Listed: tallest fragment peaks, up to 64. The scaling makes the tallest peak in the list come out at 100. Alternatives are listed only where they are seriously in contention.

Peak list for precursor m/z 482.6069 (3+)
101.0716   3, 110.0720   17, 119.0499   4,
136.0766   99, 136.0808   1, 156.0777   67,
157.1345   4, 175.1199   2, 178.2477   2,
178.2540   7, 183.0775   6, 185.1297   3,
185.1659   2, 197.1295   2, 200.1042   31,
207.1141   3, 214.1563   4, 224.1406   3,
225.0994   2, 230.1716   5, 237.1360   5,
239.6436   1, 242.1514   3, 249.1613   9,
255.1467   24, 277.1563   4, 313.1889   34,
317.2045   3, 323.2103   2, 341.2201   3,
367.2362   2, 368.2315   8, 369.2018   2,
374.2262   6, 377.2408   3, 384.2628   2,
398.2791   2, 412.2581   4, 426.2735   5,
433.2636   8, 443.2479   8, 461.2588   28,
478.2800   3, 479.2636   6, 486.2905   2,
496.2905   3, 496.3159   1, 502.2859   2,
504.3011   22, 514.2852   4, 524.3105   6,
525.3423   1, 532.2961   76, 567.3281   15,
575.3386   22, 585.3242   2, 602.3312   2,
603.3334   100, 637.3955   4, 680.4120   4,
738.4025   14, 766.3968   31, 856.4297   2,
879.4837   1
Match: [TMT6plex]-SGSAAYLAQLVH (prob. 99%)
Error: +7.7 ppm; Backbone bonds with an ion: 11 of 11; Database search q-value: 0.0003; From protein: Mg chelatase, subunit ChlI (Dhaf_3733, B8FRI9); Protein positions: 154-165; Organism: Desulfitobacterium hafniense; Peptide ends: one end was not made by the enzyme; Order not fixed by the main ion series: none
Fragment annotation: {"y1 +H": 156.0777, "y2 +V": 255.1467, "y3 +L": 368.2315, "y4 +Q": 496.2905, "y5 +A": 567.3281, "y6 +L": 680.4120, "b1 +[TMT6plex]-S": 317.2045, "b2 +G": 374.2262, "b3 +S": 461.2588, "b4 +A": 532.2961, "b5 +A": 603.3334, "b6 +Y": 766.3968, "b7 +L": 879.4837, "y2-H2O": 237.1360, "y4-H2O": 478.2800, "y4-NH3": 479.2636, "b3-H2O": 443.2479, "b4-H2O": 514.2852, "b5-H2O": 585.3242, "a3": 433.2636, "a4": 504.3011, "a5": 575.3386, "a6": 738.4025, "internal LA-CO": 157.1345, "internal LA": 185.1297, "internal AQ": 200.1042, "internal QL-CO": 214.1563, "internal QL": 242.1514, "internal YL-CO": 249.1613, "internal YL": 277.1563, "internal LAQ": 313.1889, "internal QLV": 341.2201, "internal AQLV": 412.2581, "internal LAQL": 426.2735, "immonium Q": 101.0716, "immonium H": 110.0720, "immonium Y": 136.0766, "tag ion": 230.1716}

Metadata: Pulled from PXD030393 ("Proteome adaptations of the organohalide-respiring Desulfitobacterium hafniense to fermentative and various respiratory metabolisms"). In terms of species, the sample is from Desulfitobacterium hafniense DCB-2. Experimental condition: strain: DCB-2; material: cells; extract: OFF-Gel peptide fraction; fraction: 10. The proteins were cleaved with trypsin. Instrument: Orbitrap Fusion Lumos (fragmentation by HCD).